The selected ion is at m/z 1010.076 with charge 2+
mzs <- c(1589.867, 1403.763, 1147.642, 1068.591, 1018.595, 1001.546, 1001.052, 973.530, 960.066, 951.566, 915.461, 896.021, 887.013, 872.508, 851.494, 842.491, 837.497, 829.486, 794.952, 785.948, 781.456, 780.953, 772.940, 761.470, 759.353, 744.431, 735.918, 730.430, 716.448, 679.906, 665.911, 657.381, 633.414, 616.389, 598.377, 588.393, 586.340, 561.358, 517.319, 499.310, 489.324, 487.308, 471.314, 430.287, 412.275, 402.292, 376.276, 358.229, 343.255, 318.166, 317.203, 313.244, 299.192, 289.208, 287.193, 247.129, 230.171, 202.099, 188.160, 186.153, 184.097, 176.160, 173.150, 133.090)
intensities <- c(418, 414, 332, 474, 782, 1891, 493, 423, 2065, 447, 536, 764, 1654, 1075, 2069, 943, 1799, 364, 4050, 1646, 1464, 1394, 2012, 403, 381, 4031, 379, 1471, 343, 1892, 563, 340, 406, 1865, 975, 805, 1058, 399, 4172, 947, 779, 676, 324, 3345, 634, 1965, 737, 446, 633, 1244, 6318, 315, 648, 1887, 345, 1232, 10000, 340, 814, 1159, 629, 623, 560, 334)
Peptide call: (tmt)-SISVQQEK(succ)ETIAK(tmt) (less likely)
Measured neutral mass: 2018.137 Da
Ion assignments: 376.276 = y(1), 1018.595 = y(6), 1147.642 = y(7), 1403.763 = y(9), 1589.867 = y(11), 317.203 = b(1), 430.287 = b(2), 517.319 = b(3), 616.389 = b(4), 872.508 = b(6), 1001.546 = b(7), 412.275 = b(2)-H2O, 499.310 = b(3)-H2O, 598.377 = b(4)-H2O, 289.208 = a(1), 402.292 = a(2), 489.324 = a(3), 588.393 = a(4), 230.171 = whole tag

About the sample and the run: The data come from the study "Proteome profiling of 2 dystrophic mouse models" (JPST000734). Sample species: Mus musculus. The peptides result from digestion with trypsin. How were the spectra acquired? On Q Exactive, using HCD.